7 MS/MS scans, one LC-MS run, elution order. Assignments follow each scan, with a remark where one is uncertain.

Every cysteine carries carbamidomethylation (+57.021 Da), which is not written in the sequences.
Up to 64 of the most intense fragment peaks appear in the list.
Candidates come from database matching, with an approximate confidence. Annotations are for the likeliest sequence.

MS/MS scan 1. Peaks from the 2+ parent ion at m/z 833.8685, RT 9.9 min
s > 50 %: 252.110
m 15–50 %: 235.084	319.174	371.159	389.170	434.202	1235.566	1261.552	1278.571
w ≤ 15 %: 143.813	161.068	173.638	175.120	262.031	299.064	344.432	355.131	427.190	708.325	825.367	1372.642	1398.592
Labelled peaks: y1 at 175.120, b2-NH3 at 235.084, b2 at 252.110, y3 at 319.174, b3-H2O at 371.159, b3 at 389.170, y4 at 434.202, y13(2+) at 708.325, y12-NH3 at 1261.552, y12 at 1278.571, y13-NH3 at 1398.592
Peptide call: NHHGSAQ[+0.9840]EQSRDGSR (possible, 40%); else NHHGSAQEQ[+0.9840]SRDGSR (possible, 40%)
Precursor neutral mass: 1665.722 Da

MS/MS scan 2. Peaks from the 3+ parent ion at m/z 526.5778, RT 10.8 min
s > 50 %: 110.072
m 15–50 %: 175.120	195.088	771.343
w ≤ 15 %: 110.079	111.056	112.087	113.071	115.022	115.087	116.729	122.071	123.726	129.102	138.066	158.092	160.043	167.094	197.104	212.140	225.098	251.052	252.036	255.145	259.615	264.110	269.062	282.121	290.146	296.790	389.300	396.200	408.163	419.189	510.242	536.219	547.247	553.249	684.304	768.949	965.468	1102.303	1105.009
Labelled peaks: H immonium at 110.072, R-NH3 immonium at 112.087, y1-NH3 at 158.092, y1 at 175.120, internal-SH-CO at 197.104, internal-SH at 225.098, y2 at 290.146, y3 at 419.189, b5-NH3 at 536.219, y4 at 547.247, b5 at 553.249, y5 at 684.304, y6 at 771.343
Peptide call: DGSRHPRSHQEDR selected as M+1 (probable, 90%)
Modified residues: none
Species: Homo sapiens
Precursor neutral mass: 1576.712 Da (M+1 peak)
Stretches of unproven order: D1-H5, P6-R7

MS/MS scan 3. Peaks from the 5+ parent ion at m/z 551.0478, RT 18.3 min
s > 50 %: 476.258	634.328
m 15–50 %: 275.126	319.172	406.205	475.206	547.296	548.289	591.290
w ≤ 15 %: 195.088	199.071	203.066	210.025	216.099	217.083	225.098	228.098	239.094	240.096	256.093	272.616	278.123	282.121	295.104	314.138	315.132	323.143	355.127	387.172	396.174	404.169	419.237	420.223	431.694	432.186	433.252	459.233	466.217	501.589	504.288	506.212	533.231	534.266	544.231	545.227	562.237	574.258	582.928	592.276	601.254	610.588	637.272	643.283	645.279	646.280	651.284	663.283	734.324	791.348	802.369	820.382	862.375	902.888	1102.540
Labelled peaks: internal-ES-H2O at 199.071, internal-DS at 203.066, internal-SQ at 216.099, internal-ES at 217.083, internal-HS at 225.098, b5-H2O(2+) at 272.616, b2 at 275.126, internal-QAD at 315.132, b6-H2O(2+) at 323.143, b7-H2O(2+) at 387.172, b7(2+) at 396.174, b3 at 404.169, y3 at 419.237, b8(2+) at 431.694, y4-NH3 at 459.233, y9-NH3(2+) at 466.217, b4 at 475.206, y4 at 476.258, b5-H2O at 544.231, y5 at 547.296, b5 at 562.237, b16(3+) at 582.928, y17(3+) at 592.276, y6 at 634.328, b6-H2O at 645.279, b6 at 663.283, b7 at 791.348, b8 at 862.375
Peptide call: HHEASTQADSSRHSQSGQGESAGSR[+0.9840]R (likely, 75%); else HHEASTQADSSRHSQSGQGESAGSRR[+0.9840] (unlikely, 10%)
Species: Homo sapiens
Precursor neutral mass: 2750.203 Da

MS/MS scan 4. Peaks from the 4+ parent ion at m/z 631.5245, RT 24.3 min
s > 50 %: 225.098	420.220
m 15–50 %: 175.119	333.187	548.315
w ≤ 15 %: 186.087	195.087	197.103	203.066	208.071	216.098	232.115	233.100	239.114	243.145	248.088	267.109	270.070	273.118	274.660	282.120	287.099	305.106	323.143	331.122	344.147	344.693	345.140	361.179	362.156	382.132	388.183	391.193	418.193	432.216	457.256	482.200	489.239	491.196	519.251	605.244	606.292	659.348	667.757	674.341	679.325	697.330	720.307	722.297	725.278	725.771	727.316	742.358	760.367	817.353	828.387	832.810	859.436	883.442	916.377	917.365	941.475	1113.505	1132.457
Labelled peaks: y1 at 175.119, y3 at 391.193, y12(2+) at 667.757, y6 at 722.297, y13(2+) at 725.278, b7-NH3 at 742.358, y15(2+) at 832.810, y8 at 916.377, y17-NH3(2+) at 917.365, y10 at 1132.457
Peptide call: SRRQGSSVSQDSDSEGHSEDSER selected as M+1 (likely, 80%); else SRRQ[+0.9840]GSSVSQDSDSEGHSEDSER (unlikely, 10%)
Species: Homo sapiens
Precursor neutral mass: 2522.069 Da (M+1 peak)

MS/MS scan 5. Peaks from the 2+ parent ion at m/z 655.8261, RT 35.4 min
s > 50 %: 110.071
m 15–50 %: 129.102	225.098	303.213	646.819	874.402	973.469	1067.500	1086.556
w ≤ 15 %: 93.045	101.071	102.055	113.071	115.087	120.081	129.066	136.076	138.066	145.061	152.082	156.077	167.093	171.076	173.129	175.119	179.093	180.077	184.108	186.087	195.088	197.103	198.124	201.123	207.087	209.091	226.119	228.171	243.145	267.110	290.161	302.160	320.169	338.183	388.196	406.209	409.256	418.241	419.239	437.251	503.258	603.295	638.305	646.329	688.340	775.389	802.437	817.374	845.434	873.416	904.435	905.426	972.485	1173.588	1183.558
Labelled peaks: Q immonium at 101.071, H immonium at 110.071, internal-SG at 145.061, internal-SL-CO at 173.129, y1 at 175.119, internal-GQ at 186.087, a2 at 197.103, internal-SL at 201.123, b2-H2O at 207.087, b2 at 225.098, b3-H2O at 320.169, b3 at 338.183, a4 at 409.256, b4-H2O at 419.239, b4 at 437.251, y5 at 503.258, prec-H2O(2+) at 646.819, y7 at 688.340, y8 at 817.374, y9 at 874.402, y10 at 973.469, y11 at 1086.556, y12 at 1173.588
Peptide call: HSLVGQ[+0.9840]GQSSGPR (probable, 95%); else HSLVGQGQ[+0.9840]SSGPR (unlikely, 5%)
Modified residues: deamidation on Q6
Species: Homo sapiens
Precursor neutral mass: 1309.638 Da
Stretches of unproven order: G7-Q8, S9-P12

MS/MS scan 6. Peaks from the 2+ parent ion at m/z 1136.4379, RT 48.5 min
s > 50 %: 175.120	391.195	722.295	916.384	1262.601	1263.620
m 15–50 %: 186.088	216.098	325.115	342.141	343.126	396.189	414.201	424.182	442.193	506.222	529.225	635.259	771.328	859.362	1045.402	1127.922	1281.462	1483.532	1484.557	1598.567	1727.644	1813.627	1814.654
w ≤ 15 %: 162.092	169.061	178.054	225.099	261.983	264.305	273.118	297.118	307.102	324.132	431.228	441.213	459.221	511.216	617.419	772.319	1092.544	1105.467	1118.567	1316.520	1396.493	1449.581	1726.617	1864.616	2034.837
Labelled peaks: b2-NH3 at 169.061, y1 at 175.120, b2 at 186.088, internal-SQ at 216.098, internal-HS at 225.099, b3 at 273.118, internal-EGH at 324.132, b4-H2O at 342.141, b4-NH3 at 343.126, y3 at 391.195, a5 at 431.228, b5-H2O at 441.213, b5-NH3 at 442.193, b5 at 459.221, y4 at 506.222, b6-NH3 at 529.225, y5 at 635.259, y6 at 722.295, b8-H2O at 771.328, b8-NH3 at 772.319, y7 at 859.362, y8 at 916.384, y9 at 1045.402, prec-NH3(2+) at 1127.922, b13-NH3 at 1396.493, y12 at 1483.532, y13 at 1598.567, y14 at 1726.617, y15 at 1813.627
Peptide call: QGSSVSQDRDS[+79.9663]EGHSEDSER (unlikely, 35%)
Precursor neutral mass: 2270.861 Da

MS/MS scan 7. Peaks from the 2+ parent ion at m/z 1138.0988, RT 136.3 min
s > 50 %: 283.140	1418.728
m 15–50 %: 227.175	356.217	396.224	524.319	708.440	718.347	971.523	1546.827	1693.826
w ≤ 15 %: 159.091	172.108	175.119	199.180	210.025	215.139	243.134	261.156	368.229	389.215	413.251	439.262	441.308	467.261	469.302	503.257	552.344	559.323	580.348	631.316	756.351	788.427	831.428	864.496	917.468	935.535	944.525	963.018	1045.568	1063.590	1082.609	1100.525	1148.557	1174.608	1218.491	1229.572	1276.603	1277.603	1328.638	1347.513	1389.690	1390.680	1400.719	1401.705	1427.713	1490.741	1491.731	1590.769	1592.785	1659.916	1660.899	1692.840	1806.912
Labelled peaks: -
Peptide call: unknown
Precursor neutral mass: 2274.183 Da

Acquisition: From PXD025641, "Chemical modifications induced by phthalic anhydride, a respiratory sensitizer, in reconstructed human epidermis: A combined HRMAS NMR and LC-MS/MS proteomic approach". Derived from Homo sapiens. Experimental condition: material: reconstructed human epidermis; treatment: phthalic anhydride (13C). Protein cleavage by trypsin. MS instrument: Q Exactive HF.